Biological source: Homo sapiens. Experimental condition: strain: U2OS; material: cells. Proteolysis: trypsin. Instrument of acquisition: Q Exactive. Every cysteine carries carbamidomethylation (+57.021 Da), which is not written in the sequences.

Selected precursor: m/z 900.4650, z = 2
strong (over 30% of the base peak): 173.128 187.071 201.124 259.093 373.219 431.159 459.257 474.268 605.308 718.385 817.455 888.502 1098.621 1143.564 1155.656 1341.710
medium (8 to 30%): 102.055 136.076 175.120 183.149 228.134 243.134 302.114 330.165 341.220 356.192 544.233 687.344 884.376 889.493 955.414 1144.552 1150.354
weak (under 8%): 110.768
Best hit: SLEEGEGPIAVIMTPTR, 0.99
Modified residues: none | Monoisotopic mass: 1798.9135 Da | Error: +1.1 ppm | Share of listed intensity explained: 72% | Bond coverage: 12 of 16 | From protein: Probable ATP-dependent RNA helicase DDX46 (DDX46, Q7L014) | Residues: 439-455 | Observed mass: 1798.915 Da
What each peak is:
1155.656 → y_11
718.385 → y_6
1098.621 → y_10
173.128 → a_2
201.124 → b_2
373.219 → y_3
605.308 → y_5
888.502 → y_8
817.455 → y_7
1341.710 → y_13
187.071 → internal EG
474.268 → y_4
259.093 → internal EE
175.120 → y_1
243.134 → internal LE
330.165 → b_3
102.055 → immonium E
356.192 → y_3-NH3